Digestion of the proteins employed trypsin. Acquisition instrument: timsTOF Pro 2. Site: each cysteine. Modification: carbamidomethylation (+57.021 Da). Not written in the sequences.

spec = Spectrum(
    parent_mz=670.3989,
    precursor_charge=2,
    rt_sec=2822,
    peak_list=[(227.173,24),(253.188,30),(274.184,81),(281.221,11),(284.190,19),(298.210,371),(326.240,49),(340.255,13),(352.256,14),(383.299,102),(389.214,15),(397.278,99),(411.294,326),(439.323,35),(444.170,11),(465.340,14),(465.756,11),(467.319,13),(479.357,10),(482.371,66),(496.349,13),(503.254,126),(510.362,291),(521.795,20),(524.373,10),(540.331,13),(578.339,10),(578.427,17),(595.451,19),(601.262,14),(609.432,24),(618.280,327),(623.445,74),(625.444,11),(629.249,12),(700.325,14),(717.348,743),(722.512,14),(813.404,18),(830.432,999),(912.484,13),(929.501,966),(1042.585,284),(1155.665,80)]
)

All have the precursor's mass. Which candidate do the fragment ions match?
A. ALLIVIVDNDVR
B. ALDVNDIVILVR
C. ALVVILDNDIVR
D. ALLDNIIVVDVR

The answer is A.

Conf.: 99%
Ion assignments: {"internal LL": 227.17, "y2": 274.18, "b3": 298.21, "internal LIV": 326.24, "internal LLI": 340.26, "a4": 383.30, "y3": 389.21, "b4": 411.29, "internal LLIV": 439.32, "internal VDND": 444.17, "a5": 482.37, "y4": 503.25, "b5": 510.36, "y9++": 521.80, "y10++": 578.34, "a6": 595.45, "y5": 618.28, "b6": 623.45, "y6-NH3": 700.33, "y6": 717.35, "b7": 722.51, "y7-NH3": 813.40, "y7": 830.43, "y8": 929.50, "y9": 1042.59, "y10": 1155.67}